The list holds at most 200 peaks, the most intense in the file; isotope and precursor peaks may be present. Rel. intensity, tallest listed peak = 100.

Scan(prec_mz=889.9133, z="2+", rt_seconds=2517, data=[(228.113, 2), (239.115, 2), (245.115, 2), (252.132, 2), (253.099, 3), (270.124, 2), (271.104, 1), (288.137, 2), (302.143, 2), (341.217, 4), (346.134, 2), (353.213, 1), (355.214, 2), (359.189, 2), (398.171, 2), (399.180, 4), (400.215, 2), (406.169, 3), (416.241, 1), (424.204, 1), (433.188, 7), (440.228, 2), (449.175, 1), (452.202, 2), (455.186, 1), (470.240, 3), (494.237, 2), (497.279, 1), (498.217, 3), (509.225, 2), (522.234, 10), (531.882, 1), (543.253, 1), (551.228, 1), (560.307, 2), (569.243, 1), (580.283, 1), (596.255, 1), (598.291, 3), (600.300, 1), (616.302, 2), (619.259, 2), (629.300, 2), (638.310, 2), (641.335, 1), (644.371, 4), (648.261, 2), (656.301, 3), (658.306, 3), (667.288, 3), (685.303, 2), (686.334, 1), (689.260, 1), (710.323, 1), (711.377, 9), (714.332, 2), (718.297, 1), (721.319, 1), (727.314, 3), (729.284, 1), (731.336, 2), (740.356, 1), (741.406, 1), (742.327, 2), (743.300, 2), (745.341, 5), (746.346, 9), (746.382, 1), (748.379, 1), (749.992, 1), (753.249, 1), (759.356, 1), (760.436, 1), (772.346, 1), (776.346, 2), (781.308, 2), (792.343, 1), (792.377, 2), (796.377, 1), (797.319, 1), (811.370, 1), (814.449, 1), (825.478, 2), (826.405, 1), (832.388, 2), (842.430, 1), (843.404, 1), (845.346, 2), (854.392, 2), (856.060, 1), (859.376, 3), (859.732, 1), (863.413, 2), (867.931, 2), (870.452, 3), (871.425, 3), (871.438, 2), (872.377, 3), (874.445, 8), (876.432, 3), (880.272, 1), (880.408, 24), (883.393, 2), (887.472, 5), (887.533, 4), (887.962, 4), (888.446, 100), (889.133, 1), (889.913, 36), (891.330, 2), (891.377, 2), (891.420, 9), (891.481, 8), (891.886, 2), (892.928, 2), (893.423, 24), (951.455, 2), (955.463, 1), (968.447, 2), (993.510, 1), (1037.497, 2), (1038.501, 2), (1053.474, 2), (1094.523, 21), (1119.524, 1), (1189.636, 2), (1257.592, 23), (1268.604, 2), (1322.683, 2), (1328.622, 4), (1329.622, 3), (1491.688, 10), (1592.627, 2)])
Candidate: WTYAYGYYLQDHAK
Assignment confidence: 98%
Modified residues: none
Calculated mass: 1777.8100 Da
Matched intensity: 33%
Cleavages seen: 10 of 13
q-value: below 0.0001
Source protein: Probable E3 ubiquitin-protein ligase ARI5 (ARI5, Q8L829)
Precursor neutral mass: 1777.812 Da
Order not fixed by the main ion series: W1-T2, H12-K14
Identified fragments: 270.124 = b2-H2O; 288.137 = b2; 355.214 = y3; 398.171 = internal YAY; 433.188 = b3-H2O; 470.240 = y4; 494.237 = a4; 522.234 = b4; 580.283 = y5-H2O; 598.291 = y5; 629.300 = y10²⁺; 656.301 = y11-NH3²⁺; 667.288 = b5-H2O; 685.303 = b5; 711.377 = y6; 742.327 = b6; 746.346 = y12²⁺; 772.346 = b12-H2O²⁺; 874.445 = y7; 889.913 = precursor²⁺; 1037.497 = y8; 1038.501 = y8+i; 1094.523 = y9; 1257.592 = y10; 1328.622 = y11; 1329.622 = y11+i; 1491.688 = y12

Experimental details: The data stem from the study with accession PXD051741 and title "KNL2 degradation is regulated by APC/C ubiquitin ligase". The sample under study is from Arabidopsis thaliana. Experimental condition: extract: IgG bead affinity purification, in-gel tryptic digest. Digest: trypsin. Mass spectrometer used: maXis.